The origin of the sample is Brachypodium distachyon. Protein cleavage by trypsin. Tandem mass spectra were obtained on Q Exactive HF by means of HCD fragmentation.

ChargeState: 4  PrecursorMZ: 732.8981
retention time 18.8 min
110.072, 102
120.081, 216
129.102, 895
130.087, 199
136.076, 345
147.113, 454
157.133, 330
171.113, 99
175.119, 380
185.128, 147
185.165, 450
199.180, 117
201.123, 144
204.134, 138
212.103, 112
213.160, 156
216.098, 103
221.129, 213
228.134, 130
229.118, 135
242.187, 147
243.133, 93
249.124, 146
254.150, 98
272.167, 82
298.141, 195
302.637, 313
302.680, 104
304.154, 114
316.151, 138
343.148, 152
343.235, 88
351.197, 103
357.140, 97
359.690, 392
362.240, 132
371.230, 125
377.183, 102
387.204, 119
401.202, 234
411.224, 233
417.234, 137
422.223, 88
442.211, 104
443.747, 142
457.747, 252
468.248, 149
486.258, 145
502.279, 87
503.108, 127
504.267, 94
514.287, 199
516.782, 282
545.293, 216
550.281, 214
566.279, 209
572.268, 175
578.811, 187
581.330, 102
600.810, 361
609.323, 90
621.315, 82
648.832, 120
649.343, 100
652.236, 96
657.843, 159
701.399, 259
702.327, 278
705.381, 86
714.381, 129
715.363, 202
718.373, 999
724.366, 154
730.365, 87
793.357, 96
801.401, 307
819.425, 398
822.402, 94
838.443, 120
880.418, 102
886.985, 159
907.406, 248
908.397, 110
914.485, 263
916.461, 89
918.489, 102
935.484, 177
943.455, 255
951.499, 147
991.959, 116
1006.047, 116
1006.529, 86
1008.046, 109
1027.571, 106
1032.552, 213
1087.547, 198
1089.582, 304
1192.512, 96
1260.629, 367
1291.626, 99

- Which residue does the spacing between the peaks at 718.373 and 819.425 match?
  Gap 101.052: threonine (T), residue mass 101.048.

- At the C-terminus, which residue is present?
  That is lysine (K).

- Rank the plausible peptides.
  ALNEHHVLLEGTLLKPNMVTPGSDSKK
How sure: near certain
Alternatives: -

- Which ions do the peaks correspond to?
  718.373 (y7) | 129.102 (y1-H2O) | 147.113 (y1) | 819.425 (y8) | 359.690 (y7++) | 1260.629 (y12) | 157.133 (a2) | 801.401 (b7) | 702.327 (b6) | 914.485 (b8) | 457.747 (b8++) | 401.202 (b7++) | 514.287 (b9++) | 130.087 (y1-NH3) | 578.811 (b10++) | 572.268 (internal PGSDSK) | 886.985 (y17++) | 657.843 (b12++) | 951.499 (y18++) | 185.128 (b2) | 362.240 (y3) | 714.381 (b13++) | 648.832 (b12-H2O++) | 1006.047 (b18++) | 1008.046 (y19++) | 1027.571 (b9) | 442.211 (internal PNMV) | 110.072 (imm. H) | 918.489 (y9) | 357.140 (internal PGSD) | 705.381 (b13-H2O++) | 621.315 (y6)

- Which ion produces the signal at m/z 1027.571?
  m/z 1027.571 represents b9, namely the first 9 residues (ALNEHHVLL), charge 1+.

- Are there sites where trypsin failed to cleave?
  The sequence shows 1: after K26.